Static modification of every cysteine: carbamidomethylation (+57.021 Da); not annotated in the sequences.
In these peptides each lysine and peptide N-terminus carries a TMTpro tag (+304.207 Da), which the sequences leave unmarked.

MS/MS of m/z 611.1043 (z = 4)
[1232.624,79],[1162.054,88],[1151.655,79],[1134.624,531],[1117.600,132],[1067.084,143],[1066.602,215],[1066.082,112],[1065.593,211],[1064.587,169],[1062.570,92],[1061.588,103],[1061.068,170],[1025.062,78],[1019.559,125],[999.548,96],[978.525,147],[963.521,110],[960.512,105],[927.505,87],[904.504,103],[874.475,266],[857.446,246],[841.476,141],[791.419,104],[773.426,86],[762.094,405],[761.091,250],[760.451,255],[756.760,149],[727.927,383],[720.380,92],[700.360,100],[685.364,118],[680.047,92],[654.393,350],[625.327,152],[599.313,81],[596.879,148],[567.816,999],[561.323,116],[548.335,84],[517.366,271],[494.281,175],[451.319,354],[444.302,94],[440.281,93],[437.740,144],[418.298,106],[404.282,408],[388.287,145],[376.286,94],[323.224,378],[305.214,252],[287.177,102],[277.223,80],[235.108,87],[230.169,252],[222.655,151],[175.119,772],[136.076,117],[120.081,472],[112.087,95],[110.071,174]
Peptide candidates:
- VLAGDKN[+0.9840]FITAEELRR: 99%
PTMs: deamidation on N7 | Error: -2.2 ppm | Backbone bonds with an ion: 12 of 15 | Taxon: Homo sapiens | Precursor neutral mass: 2440.388 Da | Stretches of unproven order: G4-D5, A11-E12, L14-R15
What each peak is: {"112.087": "immonium R-NH3", "120.081": "immonium F", "175.119": "y1", "222.655": "y3²⁺", "287.177": "y4²⁺", "305.214": "cleaved tag", "376.286": "a1", "404.282": "b1", "437.740": "y7²⁺", "444.302": "y3", "494.281": "y8²⁺", "517.366": "b2", "548.335": "internal DK", "561.323": "y11³⁺", "567.816": "y9²⁺", "596.879": "b6²⁺", "625.327": "y10²⁺", "654.393": "b7²⁺", "680.047": "y15³⁺", "685.364": "y5-NH3", "720.380": "internal GDKN[+0.9840]", "727.927": "b8²⁺", "760.451": "b5", "773.426": "y6", "841.476": "y11²⁺", "857.446": "y7-NH3", "874.475": "y7", "927.505": "y13²⁺", "999.548": "b13²⁺", "1019.559": "y15²⁺", "1117.600": "y9-NH3", "1134.624": "y9", "1232.624": "y10-NH3"}

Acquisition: The sample was obtained from Homo sapiens. Protease: trypsin. MS2 spectra: HCD, acquired on Orbitrap Exploris 480.